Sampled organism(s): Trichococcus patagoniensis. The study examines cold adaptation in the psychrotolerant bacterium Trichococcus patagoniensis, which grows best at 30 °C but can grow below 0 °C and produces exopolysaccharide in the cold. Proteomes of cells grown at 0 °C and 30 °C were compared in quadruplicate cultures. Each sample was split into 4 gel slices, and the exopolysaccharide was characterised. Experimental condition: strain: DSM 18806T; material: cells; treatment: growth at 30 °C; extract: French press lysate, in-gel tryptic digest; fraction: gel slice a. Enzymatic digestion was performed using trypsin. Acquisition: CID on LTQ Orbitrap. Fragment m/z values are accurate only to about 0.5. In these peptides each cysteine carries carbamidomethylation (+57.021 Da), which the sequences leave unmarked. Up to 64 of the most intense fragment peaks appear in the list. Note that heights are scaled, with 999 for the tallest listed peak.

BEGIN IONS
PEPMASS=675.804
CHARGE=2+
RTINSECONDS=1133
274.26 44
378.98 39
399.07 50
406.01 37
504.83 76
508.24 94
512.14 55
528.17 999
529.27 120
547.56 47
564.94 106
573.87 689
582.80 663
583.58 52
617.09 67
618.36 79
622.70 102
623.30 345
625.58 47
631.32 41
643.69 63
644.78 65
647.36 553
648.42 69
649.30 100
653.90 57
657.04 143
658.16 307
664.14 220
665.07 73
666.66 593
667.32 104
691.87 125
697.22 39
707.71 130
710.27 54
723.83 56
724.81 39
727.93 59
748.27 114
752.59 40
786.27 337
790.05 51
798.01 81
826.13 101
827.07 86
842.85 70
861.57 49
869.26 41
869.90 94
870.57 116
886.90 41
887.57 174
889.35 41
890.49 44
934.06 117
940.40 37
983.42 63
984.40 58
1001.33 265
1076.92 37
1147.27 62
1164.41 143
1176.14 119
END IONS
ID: SVYNTYDSM[Oxidation]VR
Posterior probability: 0.99
Modified residues: oxidation on M9; Chemical formula: C57H87N15O21S; Theoretical neutral mass: 1349.5922 Da; Matched intensity: 39%; Bond coverage: 6 of 10; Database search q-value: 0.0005; From protein: Phosphoribosylformylglycinamidine synthase subunit PurL (purL, A0A2T5IIH5); Residues: 427-437; Order not fixed by the main ion series: S1-V2, N4-T5, S8-M9, V10-R11
Annotated peaks:
274.26  y2
508.24  y4
623.30  y5
786.27  y6
1001.33  y8
1164.41  y9
582.80  y9++
564.94  b5
869.26  y7-H2O
983.42  y8-H2O
573.87  y9-H2O++
710.27  b6-H2O
826.13  b7-NH3
666.66  precursor-H2O++